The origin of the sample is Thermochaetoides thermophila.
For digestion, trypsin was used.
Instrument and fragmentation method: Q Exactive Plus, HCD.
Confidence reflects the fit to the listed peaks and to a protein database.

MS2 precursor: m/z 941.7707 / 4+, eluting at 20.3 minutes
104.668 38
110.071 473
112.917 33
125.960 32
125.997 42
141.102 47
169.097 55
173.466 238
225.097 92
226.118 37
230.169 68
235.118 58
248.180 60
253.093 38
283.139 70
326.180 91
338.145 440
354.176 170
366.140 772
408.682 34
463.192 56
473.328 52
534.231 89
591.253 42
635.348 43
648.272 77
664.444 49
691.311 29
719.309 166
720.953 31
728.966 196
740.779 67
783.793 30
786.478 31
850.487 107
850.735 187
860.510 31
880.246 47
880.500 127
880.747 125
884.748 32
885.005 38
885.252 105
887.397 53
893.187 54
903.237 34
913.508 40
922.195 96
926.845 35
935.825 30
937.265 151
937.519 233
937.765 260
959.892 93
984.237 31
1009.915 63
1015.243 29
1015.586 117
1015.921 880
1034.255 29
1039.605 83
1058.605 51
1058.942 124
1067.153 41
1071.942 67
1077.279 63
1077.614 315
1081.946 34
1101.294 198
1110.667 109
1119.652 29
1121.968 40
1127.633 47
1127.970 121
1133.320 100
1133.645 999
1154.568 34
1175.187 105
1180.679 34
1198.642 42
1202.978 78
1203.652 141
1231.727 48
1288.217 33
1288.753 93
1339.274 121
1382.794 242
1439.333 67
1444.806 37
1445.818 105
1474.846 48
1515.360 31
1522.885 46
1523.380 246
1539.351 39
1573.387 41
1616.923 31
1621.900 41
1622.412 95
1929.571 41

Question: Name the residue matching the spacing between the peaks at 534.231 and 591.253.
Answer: Here the gap is 57.022, a match for glycine (G) with its residue mass of 57.021.

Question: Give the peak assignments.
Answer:
| m/z | ion |
|---|---|
| 473.328 | y(2) +PK[TMT6plex] |
| 664.444 | y(7)²⁺ |
| 728.966 | y(8)²⁺ +E |
| 786.478 | y(9)²⁺ +D |
| 1067.153 | y(12)²⁺ +GK[TMT6plex]F |
| 1110.667 | y(13)²⁺ +S |
| 740.779 | y(13)³⁺ |
| 1175.187 | y(14)²⁺ +E |
| 783.793 | y(14)³⁺ |
| 1231.727 | y(15)²⁺ +I |
| 1288.753 | y(16)²⁺ +N |
| 1339.274 | y(17)²⁺ +T |
| 893.187 | y(17)³⁺ |
| 1382.794 | y(18)²⁺ +S |
| 922.195 | y(18)³⁺ |
| 1439.333 | y(19)²⁺ +L |
| 959.892 | y(19)³⁺ |
| 1474.846 | y(20)²⁺ +A |
| 1523.380 | y(21)²⁺ +P |
| 1015.921 | y(21)³⁺ |
| 1039.605 | y(22)³⁺ +A |
| 1058.605 | y(23)³⁺ +G |
| 1077.614 | y(24)³⁺ +G |
| 1101.294 | y(25)³⁺ +A |
| 1133.645 | y(26)³⁺ +P |
| 850.487 | y(26)⁴⁺ |
| 884.748 | y(27)⁴⁺ +H |
| 913.508 | y(28)⁴⁺ +D |
| 366.140 | b(3) +[Acetyl]-ADH |
| 463.192 | b(4) +P |
| 534.231 | b(5) +A |
| 591.253 | b(6) +G |
| 648.272 | b(7) +G |
| 719.309 | b(8) +A |
| 408.682 | b(9)²⁺ +P |
| 887.397 | b(10) +A |
| 1154.568 | b(21)²⁺ |
| 338.145 | a(3) |
| 691.311 | a(8) |
| 937.265 | parent-H2O⁴⁺ |
| 937.519 | parent-NH3⁴⁺ |
| 141.102 | internal-PA-CO |
| 169.097 | internal-PA |
| 225.097 | internal-DH-CO |
| 226.118 | internal-PAG |
| 235.118 | internal-HP |
| 253.093 | internal-DH |
| 283.139 | internal-PAGG |
| 354.176 | internal-PAGGA |
| 110.071 | imm. H |
| 230.169 | cleaved tag |
| 850.735 | y(26)⁴⁺+i |
| 885.005 | y(27)⁴⁺+i |
| 885.252 | y(27)⁴⁺+2i |
| 937.765 | parent-NH3⁴⁺+i |
| 1058.942 | y(23)³⁺+i |

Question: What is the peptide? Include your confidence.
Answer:
1) [Acetyl]-ADHPAGGAPALSTNIESGK[TMT6plex]FDEK[TMT6plex]EVIRPK[TMT6plex] (firm, 99%)